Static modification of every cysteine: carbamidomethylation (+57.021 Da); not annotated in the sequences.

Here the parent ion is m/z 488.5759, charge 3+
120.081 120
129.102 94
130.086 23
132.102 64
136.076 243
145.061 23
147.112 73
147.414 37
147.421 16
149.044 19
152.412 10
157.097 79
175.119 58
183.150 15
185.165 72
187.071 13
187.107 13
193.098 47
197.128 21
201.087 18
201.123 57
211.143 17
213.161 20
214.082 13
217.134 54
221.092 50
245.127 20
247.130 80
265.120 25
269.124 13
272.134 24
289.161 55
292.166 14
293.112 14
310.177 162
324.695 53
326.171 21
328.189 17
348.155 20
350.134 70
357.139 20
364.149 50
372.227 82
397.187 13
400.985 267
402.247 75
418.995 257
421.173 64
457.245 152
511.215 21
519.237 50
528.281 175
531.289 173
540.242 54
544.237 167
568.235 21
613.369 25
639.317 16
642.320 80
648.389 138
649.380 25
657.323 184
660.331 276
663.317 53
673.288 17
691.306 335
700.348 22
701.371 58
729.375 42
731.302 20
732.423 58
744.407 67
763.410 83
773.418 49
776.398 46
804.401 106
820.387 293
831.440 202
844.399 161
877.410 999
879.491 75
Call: EREEFLEELNR
Confidence in the match: 99%
Mods: none
Formula: C62H98N18O23
Calculated mass: 1462.7052 Da
Error: +0.4 ppm
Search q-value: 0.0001
Measured neutral mass: 1462.706 Da
Order not shown by the fragments: E1-E4
Annotation: 120.081: imm(F), 175.119: y1, 269.124: b2-NH3, 272.134: y2-NH3, 289.161: y2, 397.187: b3-H2O, 402.247: y3, 531.289: y4, 544.237: b4, 642.320: y5-H2O, 660.331: y5, 673.288: b5-H2O, 691.306: b5, 773.418: y6

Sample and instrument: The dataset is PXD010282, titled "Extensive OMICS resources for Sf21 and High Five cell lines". The study covers Spodoptera frugiperda and Trichoplusia ni. Conditions of this sample: strain: High Five; material: cells; extract: tryptic peptides, high pH reversed-phase prefractionated; method: MaxQuant Andromeda peak list, HCD FTMS. The proteins underwent trypsin digestion. Fragment peaks have been charge-reduced to 1+ wherever their charge could be determined.